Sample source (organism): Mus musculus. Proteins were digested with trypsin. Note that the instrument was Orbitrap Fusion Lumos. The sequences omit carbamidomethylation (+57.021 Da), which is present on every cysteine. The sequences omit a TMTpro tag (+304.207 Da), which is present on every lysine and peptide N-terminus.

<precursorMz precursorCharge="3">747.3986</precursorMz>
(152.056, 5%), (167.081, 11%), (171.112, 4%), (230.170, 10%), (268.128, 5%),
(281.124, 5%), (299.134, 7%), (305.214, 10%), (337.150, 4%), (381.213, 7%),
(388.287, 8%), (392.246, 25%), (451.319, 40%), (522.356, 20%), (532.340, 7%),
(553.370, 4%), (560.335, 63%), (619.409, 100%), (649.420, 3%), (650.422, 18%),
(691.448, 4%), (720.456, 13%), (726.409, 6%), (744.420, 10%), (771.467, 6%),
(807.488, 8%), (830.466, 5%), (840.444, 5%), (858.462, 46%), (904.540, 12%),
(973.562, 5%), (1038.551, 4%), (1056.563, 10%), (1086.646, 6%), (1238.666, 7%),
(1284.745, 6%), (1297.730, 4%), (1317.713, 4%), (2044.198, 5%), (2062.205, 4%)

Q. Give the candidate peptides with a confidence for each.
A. {"SPAPSNPTLS[Phospho]PSTPAK": "99%"}

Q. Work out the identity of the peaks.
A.
- 451.319: y1 +K
- 522.356: y2 +A
- 619.409: y3 +P
- 720.456: y4 +T
- 807.488: y5 +S
- 904.540: y6 +P
- 392.246: b1 +S
- 560.335: b3 +PA
- 744.420: b5 +PS
- 858.462: b6 +N
- 1056.563: b8 +PT
- 973.562: y7-H3PO4
- 1086.646: y8-H3PO4
- 1284.745: y10-H3PO4
- 726.409: b5-H2O
- 840.444: b6-H2O
- 1038.551: b8-H2O
- 1238.666: b10-H3PO4
- 532.340: a3
- 830.466: a6
- 281.124: int(PSN-H2O)
- 299.134: int(PSN)
- 305.214: cleaved tag

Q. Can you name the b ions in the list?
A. b1, b3, b5, b6 and b8.

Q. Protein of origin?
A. Myb-binding protein 1A (Mybbp1a, Q7TPV4), residues 1244 to 1259.

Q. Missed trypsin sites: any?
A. It has none.